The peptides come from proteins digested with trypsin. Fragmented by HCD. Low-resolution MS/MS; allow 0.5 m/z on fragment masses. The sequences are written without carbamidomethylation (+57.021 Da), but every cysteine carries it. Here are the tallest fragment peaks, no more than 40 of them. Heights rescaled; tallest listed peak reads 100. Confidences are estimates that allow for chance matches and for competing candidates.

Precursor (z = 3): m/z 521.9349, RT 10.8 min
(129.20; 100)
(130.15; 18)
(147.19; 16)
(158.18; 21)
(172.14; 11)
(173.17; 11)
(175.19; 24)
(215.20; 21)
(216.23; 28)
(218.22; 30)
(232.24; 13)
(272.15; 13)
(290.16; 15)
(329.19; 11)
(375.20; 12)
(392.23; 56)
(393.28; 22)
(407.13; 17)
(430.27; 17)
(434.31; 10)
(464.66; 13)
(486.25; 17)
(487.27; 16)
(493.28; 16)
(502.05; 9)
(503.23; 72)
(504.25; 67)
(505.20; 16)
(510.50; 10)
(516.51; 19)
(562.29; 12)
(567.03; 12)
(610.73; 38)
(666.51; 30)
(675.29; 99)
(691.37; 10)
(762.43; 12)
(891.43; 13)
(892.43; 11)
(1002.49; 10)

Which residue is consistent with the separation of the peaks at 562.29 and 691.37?
It works out to 129.08, which fits glutamate (E) (residue mass 129.04).

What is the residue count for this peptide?
14 amino acid residues.

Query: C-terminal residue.
K, lysine.

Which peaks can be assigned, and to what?
y1 at 147.19; y2 at 218.22; y4 at 434.31; y5 at 562.29; y6 at 691.37; y7 at 762.43; y8 at 891.43; y9²⁺ at 510.50; y10²⁺ at 567.03; y11²⁺ at 610.73; y12²⁺ at 675.29; b2 at 216.23; b9 at 1002.49; y1-H2O at 129.20; y3-H2O at 329.19

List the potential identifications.
#1 SKESLQEAEKSEAK	confident, 99%

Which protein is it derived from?
Monocarboxylate transporter 1 (SMCT1, B2CZF5), residues 210 to 223 (other genes whose proteins hold it: 4).